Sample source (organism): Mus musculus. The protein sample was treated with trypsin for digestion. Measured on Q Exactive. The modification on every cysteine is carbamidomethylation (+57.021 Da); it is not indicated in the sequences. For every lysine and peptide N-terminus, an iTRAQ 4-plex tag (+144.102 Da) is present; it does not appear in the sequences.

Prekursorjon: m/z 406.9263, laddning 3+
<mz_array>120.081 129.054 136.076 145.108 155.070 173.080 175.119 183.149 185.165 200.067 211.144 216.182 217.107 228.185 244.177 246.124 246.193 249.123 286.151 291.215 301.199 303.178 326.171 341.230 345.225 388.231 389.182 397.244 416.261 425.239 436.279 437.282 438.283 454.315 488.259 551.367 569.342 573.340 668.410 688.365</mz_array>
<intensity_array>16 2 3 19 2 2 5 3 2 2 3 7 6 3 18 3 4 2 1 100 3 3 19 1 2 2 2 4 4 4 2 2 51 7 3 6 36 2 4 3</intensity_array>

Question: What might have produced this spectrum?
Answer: VPLDVIFK, probability 99%

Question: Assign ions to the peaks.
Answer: 120.081 (imm(F)) | 145.108 (cleaved tag) | 183.149 (internal PL-CO) | 211.144 (internal PL) | 216.182 (a1) | 244.177 (b1) | 291.215 (y1) | 326.171 (internal PLD) | 341.230 (b2) | 425.239 (internal PLDV) | 438.283 (y2) | 454.315 (b3) | 551.367 (y3) | 569.342 (b4) | 668.410 (b5)

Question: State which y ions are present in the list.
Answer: y1, y2 and y3.

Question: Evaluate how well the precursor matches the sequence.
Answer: m/z calculated: 406.9282. Resulting error: -4.6 ppm.